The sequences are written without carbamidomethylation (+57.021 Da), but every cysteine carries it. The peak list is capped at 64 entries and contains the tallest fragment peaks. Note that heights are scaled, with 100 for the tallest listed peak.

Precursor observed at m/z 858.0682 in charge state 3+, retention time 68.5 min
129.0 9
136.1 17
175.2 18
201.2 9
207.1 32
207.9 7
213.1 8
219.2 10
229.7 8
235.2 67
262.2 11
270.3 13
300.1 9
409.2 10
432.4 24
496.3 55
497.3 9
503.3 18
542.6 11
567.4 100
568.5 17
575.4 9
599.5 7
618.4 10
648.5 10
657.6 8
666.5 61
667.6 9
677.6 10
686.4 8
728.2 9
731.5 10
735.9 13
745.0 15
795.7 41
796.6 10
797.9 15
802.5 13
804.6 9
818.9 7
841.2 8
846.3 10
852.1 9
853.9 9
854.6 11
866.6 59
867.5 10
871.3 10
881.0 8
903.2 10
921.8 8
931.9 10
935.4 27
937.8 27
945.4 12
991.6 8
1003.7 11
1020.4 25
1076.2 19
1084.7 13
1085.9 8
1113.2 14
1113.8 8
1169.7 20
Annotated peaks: 175.2: y1, 207.1: a2, 235.2: b2, 262.2: y2, 409.2: y3, 496.3: y4, 497.3: y4+i, 567.4: y5, 568.5: y5+i, 666.5: y6, 667.6: y6+i, 677.6: y13(2+), 686.4: b7-H2O, 745.0: b14(2+), 795.7: y7, 796.6: y7+i, 866.6: y8, 867.5: y8+i, 935.4: y17(2+), 937.8: y9, 991.6: y18(2+), 1003.7: b19(2+), 1020.4: y19(2+), 1084.7: y10 or y20(2+), 1113.2: y21(2+), 1169.7: y22(2+)
Plausible peptides:
1. YALGEGIEKEEGPDFAAEVASM(+15.99)SR [99%]
Modifications: oxidation on M22; Explained intensity: 63%; Protein match: Elongation factor Ts (tsf, A9W4G4); Residues: 283-306

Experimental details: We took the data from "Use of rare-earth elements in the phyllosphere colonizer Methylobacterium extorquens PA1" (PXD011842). Derived from Methylorubrum extorquens PA1. Sample conditions: strain: PA1; material: bacterial cells. enzyme=trypsin. Acquired on Orbitrap Fusion with HCD. Low-resolution MS/MS; allow 0.5 m/z on fragment masses.